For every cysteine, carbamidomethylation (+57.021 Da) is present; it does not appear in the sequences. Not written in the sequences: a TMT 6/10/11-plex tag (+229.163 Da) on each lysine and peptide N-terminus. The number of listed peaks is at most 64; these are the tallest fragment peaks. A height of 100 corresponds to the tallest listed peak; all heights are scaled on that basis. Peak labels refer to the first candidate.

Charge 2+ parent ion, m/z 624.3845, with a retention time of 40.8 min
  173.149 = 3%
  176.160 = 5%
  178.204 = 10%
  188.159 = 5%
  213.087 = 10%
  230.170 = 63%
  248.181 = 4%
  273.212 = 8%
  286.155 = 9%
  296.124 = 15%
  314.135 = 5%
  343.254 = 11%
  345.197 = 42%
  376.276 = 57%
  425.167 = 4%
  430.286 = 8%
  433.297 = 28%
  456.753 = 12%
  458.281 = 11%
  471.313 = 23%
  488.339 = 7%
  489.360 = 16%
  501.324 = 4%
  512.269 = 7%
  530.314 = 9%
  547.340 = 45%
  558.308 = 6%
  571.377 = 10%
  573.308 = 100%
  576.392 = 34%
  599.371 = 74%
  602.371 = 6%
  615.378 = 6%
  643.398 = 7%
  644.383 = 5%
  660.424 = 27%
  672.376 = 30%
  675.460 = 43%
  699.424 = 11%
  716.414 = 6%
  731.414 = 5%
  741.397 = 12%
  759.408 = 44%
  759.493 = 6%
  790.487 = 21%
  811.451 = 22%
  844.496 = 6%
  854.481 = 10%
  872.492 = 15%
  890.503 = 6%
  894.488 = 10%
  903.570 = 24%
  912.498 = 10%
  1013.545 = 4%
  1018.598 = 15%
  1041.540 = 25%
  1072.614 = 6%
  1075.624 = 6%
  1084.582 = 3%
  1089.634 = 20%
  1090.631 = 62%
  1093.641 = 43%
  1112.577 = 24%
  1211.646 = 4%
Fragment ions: 376.276 [y1 +K]; 489.360 [y2 +I]; 576.392 [y3 +S]; 675.460 [y4 +V]; 790.487 [y5 +D]; 903.570 [y6 +L]; 345.197 [b1 +D]; 458.281 [b2 +L]; 573.308 [b3 +D]; 672.376 [b4 +V]; 759.408 [b5 +S]; 872.492 [b6 +I]; 741.397 [b5-H2O]; 854.481 [b6-H2O]; 430.286 [a2]; 644.383 [a4]; 731.414 [a5]; 844.496 [a6]; 615.378 [p-H2O(2+)]; 230.170 [intact tag]
Possible peptides: {"DLDVSIK": "99%"}
Modified residues: only the fixed ones
Formula: C50[13C]8H100N10[15N]2O17
Monoisotopic mass: 1246.7538 Da
Mass error: +0.5 ppm
Share of listed intensity explained: 46%
Backbone bonds with an ion: 6 of 6
Order not shown by the fragments: none
Probable second peptide in the scan: LQQPDTEAVLNGK (3+, m/z 624.36): 433.297 [y2]; 471.313 [b2]; 547.340 [y3]; 599.371 [b3]; 660.424 [y4]; 759.493 [y5]; 811.451 [b5]; 912.498 [b6]; 1041.540 [b7]; 1112.577 [b8]; 1211.646 [b9]

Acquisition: Species sampled: Mus musculus. Conditions of this sample: run type: fraction series; material: liver; genotype: Hlcs floxed; time: 24 h fasted; tmt mix: eGFP-injected control and iCre-injected Hlcs liver knockout; fraction: 2. Proteins were digested with trypsin. The fragmentation method was HCD, and the measurements were made on Orbitrap Fusion Lumos.